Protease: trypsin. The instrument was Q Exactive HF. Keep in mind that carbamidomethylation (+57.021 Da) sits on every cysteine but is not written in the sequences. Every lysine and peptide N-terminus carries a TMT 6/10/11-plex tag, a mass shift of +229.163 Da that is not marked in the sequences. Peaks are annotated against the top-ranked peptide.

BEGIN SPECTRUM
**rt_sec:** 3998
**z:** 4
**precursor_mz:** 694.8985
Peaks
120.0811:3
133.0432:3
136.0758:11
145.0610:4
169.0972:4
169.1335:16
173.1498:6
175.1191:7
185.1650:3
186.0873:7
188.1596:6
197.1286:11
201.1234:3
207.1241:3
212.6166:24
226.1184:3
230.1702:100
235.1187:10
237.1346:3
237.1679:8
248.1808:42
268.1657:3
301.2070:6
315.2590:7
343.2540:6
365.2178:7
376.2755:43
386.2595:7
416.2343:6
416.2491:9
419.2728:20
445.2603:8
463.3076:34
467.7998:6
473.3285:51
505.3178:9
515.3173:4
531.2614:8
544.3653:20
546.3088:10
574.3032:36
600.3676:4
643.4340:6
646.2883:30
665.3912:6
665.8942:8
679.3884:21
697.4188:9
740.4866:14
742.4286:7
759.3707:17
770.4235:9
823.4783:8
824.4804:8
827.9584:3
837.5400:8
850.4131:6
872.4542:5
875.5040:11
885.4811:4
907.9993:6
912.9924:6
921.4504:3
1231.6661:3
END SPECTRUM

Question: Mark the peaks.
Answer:
m/z 376.28: y1
m/z 473.33: y2
m/z 237.17: y2(2+)
m/z 544.37: y3
m/z 643.43: y4
m/z 740.49: y5
m/z 837.54: y6
m/z 419.27: y6(2+)
m/z 467.80: y7(2+)
m/z 301.21: b1
m/z 416.23: b2
m/z 531.26: b3
m/z 646.29: b4
m/z 759.37: b5
m/z 872.45: b6
m/z 679.39: b8(2+)
m/z 827.96: b11(2+)
m/z 912.99: b13-H2O(2+)
m/z 268.17: int. PVA
m/z 365.22: int. PPVA
m/z 230.17: whole tag

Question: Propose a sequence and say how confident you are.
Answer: ADDDIIQKPAETSPPPVAPK (secure)

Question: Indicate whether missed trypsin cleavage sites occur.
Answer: Missed sites: 0.